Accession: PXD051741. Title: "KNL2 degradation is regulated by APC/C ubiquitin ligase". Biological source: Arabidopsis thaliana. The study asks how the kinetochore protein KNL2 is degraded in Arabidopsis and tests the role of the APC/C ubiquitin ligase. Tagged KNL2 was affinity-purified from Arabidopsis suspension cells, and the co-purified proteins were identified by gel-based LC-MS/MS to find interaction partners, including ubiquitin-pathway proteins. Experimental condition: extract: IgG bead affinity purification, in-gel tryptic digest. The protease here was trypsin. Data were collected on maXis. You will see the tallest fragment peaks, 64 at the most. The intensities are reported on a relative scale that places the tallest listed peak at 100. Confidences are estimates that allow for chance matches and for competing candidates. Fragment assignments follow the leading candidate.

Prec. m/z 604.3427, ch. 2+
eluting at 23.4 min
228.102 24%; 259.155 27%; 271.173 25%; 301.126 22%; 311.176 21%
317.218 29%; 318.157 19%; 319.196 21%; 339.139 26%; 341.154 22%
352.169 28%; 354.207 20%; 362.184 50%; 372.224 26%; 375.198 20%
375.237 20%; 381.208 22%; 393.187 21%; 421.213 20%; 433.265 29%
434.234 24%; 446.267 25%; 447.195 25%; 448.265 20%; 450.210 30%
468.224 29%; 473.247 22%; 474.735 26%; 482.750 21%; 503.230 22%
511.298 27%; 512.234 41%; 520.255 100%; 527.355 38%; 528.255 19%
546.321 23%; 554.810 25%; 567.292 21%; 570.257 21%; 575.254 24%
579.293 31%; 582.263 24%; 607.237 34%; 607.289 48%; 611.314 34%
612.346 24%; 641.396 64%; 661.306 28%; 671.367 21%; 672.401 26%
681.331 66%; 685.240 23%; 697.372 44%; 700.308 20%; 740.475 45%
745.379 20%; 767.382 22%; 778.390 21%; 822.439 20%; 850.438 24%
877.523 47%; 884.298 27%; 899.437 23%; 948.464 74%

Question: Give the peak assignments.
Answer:
317.218 y3 +GIK
527.355 y5 +PL
641.396 y6 +N
740.475 y7 +V
877.523 y8 +H
511.298 y10^2+ +GS
554.810 y11^2+ +S
468.224 b5
567.292 b6 +V
681.331 b7 +N
778.390 b8 +P
450.210 b5-H2O

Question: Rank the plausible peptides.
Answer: VSGSHVNPLGIK (confident, 99%)